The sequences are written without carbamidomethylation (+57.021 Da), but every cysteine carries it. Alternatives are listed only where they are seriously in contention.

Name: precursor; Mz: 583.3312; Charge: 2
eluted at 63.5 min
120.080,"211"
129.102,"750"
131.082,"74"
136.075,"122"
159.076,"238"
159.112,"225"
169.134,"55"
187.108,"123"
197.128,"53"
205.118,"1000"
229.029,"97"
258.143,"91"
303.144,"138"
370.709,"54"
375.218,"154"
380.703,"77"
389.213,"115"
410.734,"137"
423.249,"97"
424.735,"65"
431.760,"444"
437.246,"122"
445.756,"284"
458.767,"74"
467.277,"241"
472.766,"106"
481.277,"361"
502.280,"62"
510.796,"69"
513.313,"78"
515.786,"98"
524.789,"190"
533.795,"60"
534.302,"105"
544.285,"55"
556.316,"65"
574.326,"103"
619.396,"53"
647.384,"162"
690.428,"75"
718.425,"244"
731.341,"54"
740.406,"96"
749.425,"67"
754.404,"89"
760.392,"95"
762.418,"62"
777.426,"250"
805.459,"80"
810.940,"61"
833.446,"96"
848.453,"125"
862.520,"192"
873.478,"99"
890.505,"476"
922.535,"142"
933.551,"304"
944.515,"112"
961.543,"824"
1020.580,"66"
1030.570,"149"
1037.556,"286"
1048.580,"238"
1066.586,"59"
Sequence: KDLRTYLASV [99%]
Molecular formula: C52H88N14O16; Calculated mass: 1164.6503 Da; Precursor mass error: -2.1 ppm; Share of listed intensity explained: 58%; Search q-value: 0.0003; Protein match: Myc box-dependent-interacting protein 1 (BIN1, O00499); Protein positions: 63-72; Organism: Homo sapiens; Precursor neutral mass: 1164.648 Da
Matched peaks:
120.080,"211" n/a
129.102,"750" n/a
131.082,"74" int AS-CO
136.075,"122" immonium Y
159.076,"238" int AS
159.112,"225" n/a
169.134,"55" n/a
187.108,"123" y2-H2O
197.128,"53" n/a
205.118,"1000" y2
229.029,"97" n/a
258.143,"91" y3-H2O
303.144,"138" n/a
370.709,"54" n/a
375.218,"154" n/a
380.703,"77" b6-NH3++
389.213,"115" b6++
410.734,"137" n/a
423.249,"97" n/a
424.735,"65" n/a
431.760,"444" n/a
437.246,"122" b7-NH3++
445.756,"284" b7++
458.767,"74" n/a
467.277,"241" n/a
472.766,"106" b8-NH3++
481.277,"361" b8++
502.280,"62" n/a
510.796,"69" n/a
513.313,"78" b4
515.786,"98" b9-H2O++
524.789,"190" b9++
533.795,"60" n/a
534.302,"105" int LRTY
544.285,"55" n/a
556.316,"65" n/a
574.326,"103" parent-H2O++
619.396,"53" n/a
647.384,"162" n/a
690.428,"75" n/a
718.425,"244" n/a
731.341,"54" n/a
740.406,"96" n/a
749.425,"67" a6
754.404,"89" n/a
760.392,"95" b6-NH3
762.418,"62" n/a
777.426,"250" b6
805.459,"80" n/a
810.940,"61" n/a
833.446,"96" n/a
848.453,"125" n/a
862.520,"192" n/a
873.478,"99" b7-NH3
890.505,"476" b7
922.535,"142" y8
933.551,"304" a8
944.515,"112" b8-NH3
961.543,"824" b8
1020.580,"66" a9
1030.570,"149" b9-H2O
1037.556,"286" y9
1048.580,"238" b9
1066.586,"59" n/a

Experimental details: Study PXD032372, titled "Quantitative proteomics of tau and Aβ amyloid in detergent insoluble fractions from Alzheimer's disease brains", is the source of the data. Organism(s): Homo sapiens. The sample was digested using Lys-N. MS/MS on Orbitrap Eclipse, fragmentation by HCD.